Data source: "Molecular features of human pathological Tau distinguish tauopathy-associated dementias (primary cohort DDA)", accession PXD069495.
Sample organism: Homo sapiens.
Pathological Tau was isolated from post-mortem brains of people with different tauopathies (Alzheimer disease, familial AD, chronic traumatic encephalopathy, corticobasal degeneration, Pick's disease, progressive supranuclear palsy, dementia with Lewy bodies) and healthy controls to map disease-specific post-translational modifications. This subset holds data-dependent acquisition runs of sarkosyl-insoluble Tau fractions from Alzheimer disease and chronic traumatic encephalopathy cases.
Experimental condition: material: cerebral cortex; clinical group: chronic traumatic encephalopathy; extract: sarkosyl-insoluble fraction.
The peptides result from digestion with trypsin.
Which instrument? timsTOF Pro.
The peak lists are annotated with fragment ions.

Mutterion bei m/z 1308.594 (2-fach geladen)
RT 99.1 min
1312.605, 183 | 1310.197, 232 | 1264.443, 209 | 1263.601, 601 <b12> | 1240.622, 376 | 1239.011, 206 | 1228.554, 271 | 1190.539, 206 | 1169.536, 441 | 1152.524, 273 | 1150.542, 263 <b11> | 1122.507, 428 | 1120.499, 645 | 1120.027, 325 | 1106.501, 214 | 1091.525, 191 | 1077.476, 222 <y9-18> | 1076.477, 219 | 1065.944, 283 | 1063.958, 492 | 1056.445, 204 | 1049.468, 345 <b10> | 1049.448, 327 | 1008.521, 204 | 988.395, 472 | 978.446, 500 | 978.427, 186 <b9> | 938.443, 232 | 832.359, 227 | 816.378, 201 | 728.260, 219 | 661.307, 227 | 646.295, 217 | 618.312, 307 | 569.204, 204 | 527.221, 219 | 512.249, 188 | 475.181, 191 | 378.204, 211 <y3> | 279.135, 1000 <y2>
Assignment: VQEAAC(pam)SAFATLEEEAC(pam)TELVPY, probability 90%
PTMs: propionamide on C6 and propionamide on C17
Share of listed intensity explained: 23%
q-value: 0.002
Peptide ends: one end was not made by the enzyme
Order not fixed by the main ion series: V1-F9, E13-L20, P22-Y23